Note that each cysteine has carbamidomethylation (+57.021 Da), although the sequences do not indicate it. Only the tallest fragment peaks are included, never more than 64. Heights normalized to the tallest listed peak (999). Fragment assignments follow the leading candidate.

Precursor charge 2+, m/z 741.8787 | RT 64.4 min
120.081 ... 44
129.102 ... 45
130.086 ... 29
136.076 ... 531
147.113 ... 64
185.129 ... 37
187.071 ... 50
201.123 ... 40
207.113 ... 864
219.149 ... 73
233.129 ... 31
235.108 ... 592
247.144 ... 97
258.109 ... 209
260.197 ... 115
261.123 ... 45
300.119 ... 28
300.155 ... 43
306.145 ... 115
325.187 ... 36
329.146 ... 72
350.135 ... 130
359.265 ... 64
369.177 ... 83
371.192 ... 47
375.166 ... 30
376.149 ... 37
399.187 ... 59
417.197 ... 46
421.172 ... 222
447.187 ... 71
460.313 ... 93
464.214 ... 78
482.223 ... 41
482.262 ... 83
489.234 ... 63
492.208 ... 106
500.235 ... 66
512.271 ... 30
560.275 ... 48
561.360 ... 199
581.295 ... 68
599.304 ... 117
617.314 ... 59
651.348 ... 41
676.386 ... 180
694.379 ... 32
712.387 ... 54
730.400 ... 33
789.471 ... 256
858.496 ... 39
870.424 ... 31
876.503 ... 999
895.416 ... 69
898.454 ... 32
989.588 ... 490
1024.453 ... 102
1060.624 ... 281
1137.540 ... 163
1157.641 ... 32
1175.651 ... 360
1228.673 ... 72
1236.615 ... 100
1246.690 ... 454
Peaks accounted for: y5 (651.35), y7 +ED (895.42), y8 +E (1024.45), y9 +L (1137.54), y10 +V (1236.62), b2 +VF (247.14), y9-H2O 2+ (560.28), a2 (219.15), immonium F (120.08), immonium Y (136.08)
Proposed peptide: VFVLEEDYEAIR, 50%
Neutral mass: 1481.743 Da

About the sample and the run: Protein cleavage by trypsin. MS/MS acquired on Orbitrap Exploris 480.